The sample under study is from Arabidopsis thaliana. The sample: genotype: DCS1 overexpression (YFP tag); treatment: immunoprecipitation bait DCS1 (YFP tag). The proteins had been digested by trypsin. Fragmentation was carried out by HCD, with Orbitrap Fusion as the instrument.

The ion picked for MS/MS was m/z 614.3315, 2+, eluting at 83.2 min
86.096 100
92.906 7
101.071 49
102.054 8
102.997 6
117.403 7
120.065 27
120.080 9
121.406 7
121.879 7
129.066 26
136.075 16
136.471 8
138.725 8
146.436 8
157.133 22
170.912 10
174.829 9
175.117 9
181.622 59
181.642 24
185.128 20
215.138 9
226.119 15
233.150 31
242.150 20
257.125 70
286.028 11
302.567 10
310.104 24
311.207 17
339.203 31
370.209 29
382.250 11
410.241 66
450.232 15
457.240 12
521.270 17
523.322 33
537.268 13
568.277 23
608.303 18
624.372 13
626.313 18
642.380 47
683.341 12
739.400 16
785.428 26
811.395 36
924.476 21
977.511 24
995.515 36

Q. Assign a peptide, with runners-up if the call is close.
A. {"GAQLSEPAGLAIT": "99%"}

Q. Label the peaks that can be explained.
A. 86.096 imm L/I, 101.071 a2, 102.054 y1-H2O, 120.065 y1, 129.066 b2, 157.133 internal-LA-CO, 185.128 internal-LA, 215.138 y2-H2O, 226.119 internal-PAG, 233.150 y2, 242.150 internal-QL, 257.125 b3, 339.203 internal-PAGL, 370.209 b4, 410.241 internal-PAGLA, 457.240 b5, 523.322 internal-PAGLAI, 568.277 b6-H2O, 624.372 y7-H2O, 642.380 y7, 683.341 b7, 811.395 b9, 924.476 b10, 977.511 b11-H2O, 995.515 b11

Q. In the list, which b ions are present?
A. b2, b3, b4, b5, b7, b9, b10 and b11.

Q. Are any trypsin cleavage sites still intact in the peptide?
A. None present.

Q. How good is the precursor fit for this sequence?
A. Against the calculated m/z of 614.3326, the error is -1.8 ppm.